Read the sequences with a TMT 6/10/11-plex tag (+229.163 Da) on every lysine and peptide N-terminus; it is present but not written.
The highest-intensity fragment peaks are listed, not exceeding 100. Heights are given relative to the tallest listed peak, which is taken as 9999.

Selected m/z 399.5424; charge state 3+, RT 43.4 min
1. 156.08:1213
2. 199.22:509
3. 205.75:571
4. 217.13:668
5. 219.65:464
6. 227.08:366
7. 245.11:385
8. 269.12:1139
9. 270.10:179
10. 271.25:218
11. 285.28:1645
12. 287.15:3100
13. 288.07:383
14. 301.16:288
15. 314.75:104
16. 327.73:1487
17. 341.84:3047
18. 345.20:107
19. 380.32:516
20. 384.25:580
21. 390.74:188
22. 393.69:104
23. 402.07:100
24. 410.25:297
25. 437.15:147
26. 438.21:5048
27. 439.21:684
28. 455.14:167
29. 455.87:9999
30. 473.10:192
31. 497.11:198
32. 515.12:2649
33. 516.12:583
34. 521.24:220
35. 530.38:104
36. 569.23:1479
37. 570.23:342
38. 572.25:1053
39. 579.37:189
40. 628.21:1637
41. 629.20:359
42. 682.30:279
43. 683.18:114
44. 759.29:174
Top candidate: AHMLIDMH (99%)
Formula: C49[13C]4H86N13[15N]O13S2
Calculated monoisotopic mass: 1195.6045 Da
Mass error: +0.7 ppm
Intensity explained: 82%
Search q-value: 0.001
Organism: Homo sapiens
Peptide ends: one end was not made by the enzyme
Assigned peaks:
156.08  y1
219.65  b2++
269.12  y2-H2O
285.28  b3++
287.15  y2
301.16  b1
341.84  b4++
380.32  y6++
410.25  a2
438.21  b2
439.21  b2 isotope
455.87  b6++
515.12  y4
516.12  y4 isotope
521.24  b7++
569.23  b3
570.23  b3 isotope
628.21  y5
629.20  y5 isotope
682.30  b4
683.18  b4 isotope
759.29  y6

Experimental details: The sample is from Homo sapiens. Recorded for this sample: strain: HEK293T; material: cells; extract: streptavidin pull-down of biotinylated proteins; mixed conditions: BioID2 alone, BioID2-polyGP, -polyGA, -polyPA, -polyGR, -polyPR, pools. Cleaved with trypsin. Fragmentation: CID; instrument: Orbitrap Fusion Lumos. Low-resolution MS/MS; allow 0.5 m/z on fragment masses.